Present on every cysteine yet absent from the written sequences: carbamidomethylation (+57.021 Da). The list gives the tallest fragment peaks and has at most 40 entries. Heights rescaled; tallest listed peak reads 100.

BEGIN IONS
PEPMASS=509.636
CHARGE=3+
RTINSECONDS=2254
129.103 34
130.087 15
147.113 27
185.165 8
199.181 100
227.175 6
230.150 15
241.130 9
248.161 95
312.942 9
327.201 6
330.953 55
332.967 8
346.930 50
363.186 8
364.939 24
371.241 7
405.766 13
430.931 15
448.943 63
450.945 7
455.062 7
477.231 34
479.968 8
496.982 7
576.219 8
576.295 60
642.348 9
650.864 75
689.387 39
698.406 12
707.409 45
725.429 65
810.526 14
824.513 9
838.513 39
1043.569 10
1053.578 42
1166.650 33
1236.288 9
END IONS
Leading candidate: ILTRPSGILVNDTK
Confidence in the match: 99%
Modifications: none
Matched intensity: 64%
Bond coverage: 10 of 13
Observed mass: 1525.886 Da
Interpreted peaks:
mz,ion
129.103,y1-H2O
130.087,y1-NH3
147.113,y1
199.181,a2
227.175,b2
230.150,y2-H2O
248.161,y2
327.201,int LVN
363.186,y3
371.241,int LTR
477.231,y4
576.295,y5
642.348,y12-NH3^2+
650.864,y12^2+
689.387,y6
698.406,y13-H2O^2+
707.409,y13^2+
725.429,b7
838.513,b8
1043.569,y10

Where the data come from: Material from Homo sapiens was analysed. The fragmentation method was HCD.